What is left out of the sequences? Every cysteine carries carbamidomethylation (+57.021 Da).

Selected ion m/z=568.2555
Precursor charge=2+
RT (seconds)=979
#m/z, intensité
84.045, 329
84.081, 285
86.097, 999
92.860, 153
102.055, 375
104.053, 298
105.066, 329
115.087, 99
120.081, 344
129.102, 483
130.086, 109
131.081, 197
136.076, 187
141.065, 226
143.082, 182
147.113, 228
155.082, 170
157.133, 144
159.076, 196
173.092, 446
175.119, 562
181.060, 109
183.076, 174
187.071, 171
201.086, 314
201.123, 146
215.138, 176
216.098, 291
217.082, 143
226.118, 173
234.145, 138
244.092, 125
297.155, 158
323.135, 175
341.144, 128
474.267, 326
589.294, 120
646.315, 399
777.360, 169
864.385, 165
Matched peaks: 86.097 imm L/I; 175.119 y1; 173.092 a2; 646.315 y6; 102.055 a1; 84.045 imm E-18; 474.267 y4; 201.086 b2; 104.053 imm M; 141.065 internal AS-18; 131.081 internal AS-28; 159.076 internal AS; 143.082 internal AA; 183.076 b2-18; 777.360 y7; 864.385 y8; 341.144 b4-18; 589.294 y5; 115.087 internal AA-28
Peptide: EAASMGDGIER - confident, 99%
Mods: none; Molecular formula: C44H74N14O19S; Mass error: -1.0 ppm; Explained intensity: 57%; Bonds covered: 7 of 10; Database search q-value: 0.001; Observed mass: 1134.496 Da; Order not fixed by the main ion series: E1-A2, G8-E10

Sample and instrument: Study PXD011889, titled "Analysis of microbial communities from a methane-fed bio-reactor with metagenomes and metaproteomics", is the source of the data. Experimental condition: organism: bioreactor microbial community (Methylocystis, Pseudoxanthomonas, Meiothermus); treatment: methane with selenate as electron acceptor. Digest: trypsin. Recorded with HCD fragmentation (instrument: Q Exactive Plus).